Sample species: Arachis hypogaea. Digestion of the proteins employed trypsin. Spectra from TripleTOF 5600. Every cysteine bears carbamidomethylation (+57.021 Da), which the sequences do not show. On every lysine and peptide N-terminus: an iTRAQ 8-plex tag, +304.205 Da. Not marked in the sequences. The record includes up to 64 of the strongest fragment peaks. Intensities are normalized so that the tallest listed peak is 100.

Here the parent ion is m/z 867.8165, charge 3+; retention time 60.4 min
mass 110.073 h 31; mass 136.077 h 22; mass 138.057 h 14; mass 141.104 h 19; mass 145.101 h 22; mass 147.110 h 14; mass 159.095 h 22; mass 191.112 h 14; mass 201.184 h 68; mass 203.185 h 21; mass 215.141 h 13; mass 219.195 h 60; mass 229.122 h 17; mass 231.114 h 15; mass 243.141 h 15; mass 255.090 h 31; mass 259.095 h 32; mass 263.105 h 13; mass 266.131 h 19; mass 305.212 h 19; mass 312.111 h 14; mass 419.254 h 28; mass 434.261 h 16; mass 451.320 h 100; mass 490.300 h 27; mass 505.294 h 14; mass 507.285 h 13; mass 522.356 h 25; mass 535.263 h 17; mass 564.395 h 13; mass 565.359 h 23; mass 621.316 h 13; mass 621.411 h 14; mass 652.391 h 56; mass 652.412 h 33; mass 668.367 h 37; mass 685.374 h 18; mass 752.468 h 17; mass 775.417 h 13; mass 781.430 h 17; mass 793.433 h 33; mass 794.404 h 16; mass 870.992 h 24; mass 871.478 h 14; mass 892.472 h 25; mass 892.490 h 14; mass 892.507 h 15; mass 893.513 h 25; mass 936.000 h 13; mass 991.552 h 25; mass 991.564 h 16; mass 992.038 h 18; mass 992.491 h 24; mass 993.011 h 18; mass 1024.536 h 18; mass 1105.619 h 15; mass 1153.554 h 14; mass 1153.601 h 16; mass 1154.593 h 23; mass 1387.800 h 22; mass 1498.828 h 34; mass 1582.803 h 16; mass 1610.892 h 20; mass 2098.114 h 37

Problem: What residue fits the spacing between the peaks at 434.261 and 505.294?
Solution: The two peaks differ by 71.033; this matches alanine (A), residue mass 71.037.

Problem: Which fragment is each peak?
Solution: 451.320 = y1 +K; 522.356 = y2 +A; 434.261 = b1 +E; 505.294 = b2 +A; 668.367 = b3 +Y; 781.430 = b4 +L; 1024.536 = b6 +EN; 1153.554 = b7 +E; 1582.803 = b11; 892.472 = b5-H2O; 136.077 = imm. Y; 159.095 = imm. W; 305.212 = intact tag

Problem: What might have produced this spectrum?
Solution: EAYLENELANMWVLVAK (secure, 99%)

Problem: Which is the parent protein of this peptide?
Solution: Kinesin motor domain-containing protein (Ahy_B06g080121, A0A444YH50), residues 977 to 993; it is shared, with other genes numbering 1.

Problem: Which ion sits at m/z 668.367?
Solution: mz=668.367; ion=b3; description=the first 3 residues (EAY), charge 1+

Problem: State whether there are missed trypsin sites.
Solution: No missed sites.

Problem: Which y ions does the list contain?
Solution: y1 and y2.